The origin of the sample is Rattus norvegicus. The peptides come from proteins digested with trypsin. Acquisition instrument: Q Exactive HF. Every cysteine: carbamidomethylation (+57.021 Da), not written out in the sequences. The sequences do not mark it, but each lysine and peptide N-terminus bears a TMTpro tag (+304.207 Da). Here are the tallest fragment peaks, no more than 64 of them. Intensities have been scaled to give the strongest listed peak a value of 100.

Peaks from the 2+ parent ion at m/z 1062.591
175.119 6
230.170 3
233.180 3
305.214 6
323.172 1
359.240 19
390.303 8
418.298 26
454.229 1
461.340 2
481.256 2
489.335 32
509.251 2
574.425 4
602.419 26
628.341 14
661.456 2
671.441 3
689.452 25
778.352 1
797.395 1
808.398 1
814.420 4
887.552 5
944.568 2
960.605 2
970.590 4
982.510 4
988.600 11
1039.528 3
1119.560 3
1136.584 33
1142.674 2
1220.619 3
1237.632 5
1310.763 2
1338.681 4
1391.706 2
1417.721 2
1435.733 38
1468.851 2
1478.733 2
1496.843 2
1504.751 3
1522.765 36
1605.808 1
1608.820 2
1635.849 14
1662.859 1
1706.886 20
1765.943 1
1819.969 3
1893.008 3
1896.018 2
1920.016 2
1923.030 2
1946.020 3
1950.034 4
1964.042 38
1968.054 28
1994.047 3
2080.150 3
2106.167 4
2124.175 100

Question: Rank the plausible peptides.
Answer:
* LAISPTTPGPAWPGDALR (confidence 99%)

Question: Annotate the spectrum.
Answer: prec (2124.175); y14 (1435.733); y15 (1522.765); y11 (1136.584); b2 (489.335); b3 (602.419); b1 (418.298); b4 (689.452); y17 (1706.886); y3 (359.240); y6 (628.341); y16 (1635.849); b7 (988.600); a1 (390.303); intact tag (305.214); y1 (175.119); y12 (1237.632); b6 (887.552); a3 (574.425); y9 (982.510); y7 (814.420); b7-H2O (970.590); y13 (1338.681); y11-NH3 (1119.560); y15-H2O (1504.751); b4-H2O (671.441); y10 (1039.528); b12 (1496.843); internal-PGPAW (509.251); b11 (1310.763); b9 (1142.674); a4 (661.456); a2 (461.340); y14-H2O (1417.721); a7 (960.605); a12 (1468.851); internal-PGPA (323.172); y7-NH3 (797.395); b15 (1765.943); internal-PTTPG (454.229)

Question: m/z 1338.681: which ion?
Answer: The peak at m/z 1338.681 is y13: the last 13 residues (TTPGPAWPGDALR), charge 1+.

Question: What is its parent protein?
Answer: Neurochondrin (Ncdn, O35095), residues 445 to 462.

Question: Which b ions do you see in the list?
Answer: b1, b2, b3, b4, b6, b7, b9, b11, b12 and b15.